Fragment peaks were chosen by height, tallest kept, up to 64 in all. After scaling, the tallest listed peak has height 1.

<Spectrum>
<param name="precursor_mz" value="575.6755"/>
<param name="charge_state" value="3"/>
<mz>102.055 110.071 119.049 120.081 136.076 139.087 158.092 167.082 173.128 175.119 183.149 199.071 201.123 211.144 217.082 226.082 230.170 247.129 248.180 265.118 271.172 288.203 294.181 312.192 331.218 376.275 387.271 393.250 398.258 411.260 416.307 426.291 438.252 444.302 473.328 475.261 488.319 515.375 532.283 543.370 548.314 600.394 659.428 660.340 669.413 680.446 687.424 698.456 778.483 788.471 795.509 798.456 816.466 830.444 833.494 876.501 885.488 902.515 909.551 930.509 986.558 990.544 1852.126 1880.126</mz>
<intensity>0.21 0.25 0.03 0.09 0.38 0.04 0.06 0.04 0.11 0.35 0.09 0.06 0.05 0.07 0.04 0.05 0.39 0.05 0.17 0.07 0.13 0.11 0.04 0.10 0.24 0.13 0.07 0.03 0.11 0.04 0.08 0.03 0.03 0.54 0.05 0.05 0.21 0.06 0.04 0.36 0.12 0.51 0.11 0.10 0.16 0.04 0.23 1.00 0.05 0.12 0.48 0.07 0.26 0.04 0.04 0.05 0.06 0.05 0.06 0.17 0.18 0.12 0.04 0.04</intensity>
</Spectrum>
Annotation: {"y1 +R": 175.119, "y2 +I": 288.203, "y3 +V": 387.271, "y4 +T": 488.319, "y6 +PL": 698.456, "y7 +P": 795.509, "y7 2+": 398.258, "y8 +N": 909.551, "b1 +(tmt)-T": 331.218, "b2 +L": 444.302, "b3 +V": 543.370, "b4 +G": 600.394, "b5 +S": 687.424, "b6 +E": 816.466, "b7 +N": 930.509, "y1-NH3": 158.092, "y6-H2O": 680.446, "y7-NH3": 778.483, "b2-H2O": 426.291, "b5-H2O": 669.413, "b6-H2O": 798.456, "a2": 416.307, "a3": 515.375, "a5": 659.428, "a6": 788.471, "a7": 902.515, "internal-TV-CO": 173.128, "internal-PL-CO": 183.149, "internal-SE-H2O": 199.071, "internal-TV": 201.123, "internal-PL": 211.144, "internal-SE": 217.082, "internal-PLT-H2O": 294.181, "internal-PLT": 312.192, "internal-PLTV": 411.260, "imm(E)": 102.055, "whole tag": 230.170}
Proposed peptide: (tmt)-TLVGSENPPLTVIR
ID confidence: near certain
Alternatives: n/a
Mass error: +0.7 ppm
Share of listed intensity explained: 73%
Bond coverage: 12 of 13
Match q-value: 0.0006
Source protein: Ras GTPase-activating-like protein IQGAP2 (IQGAP2, Q13576)
Location: 772-785
Taxon: Homo sapiens
Neutral mass: 1724.005 Da

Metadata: The sample is from Homo sapiens. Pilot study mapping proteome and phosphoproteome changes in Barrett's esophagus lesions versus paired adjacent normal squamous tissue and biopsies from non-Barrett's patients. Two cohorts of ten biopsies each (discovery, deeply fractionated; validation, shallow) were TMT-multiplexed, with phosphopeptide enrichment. Sample conditions: material: esophageal biopsy; multiplexed: Barrett's esophagus, paired adjacent normal and non-Barrett's control biopsies. The digest was prepared with trypsin. Instrument | Q Exactive HF-X. Fragment m/z values are singly charged equivalents where a charge could be assigned, and as recorded otherwise.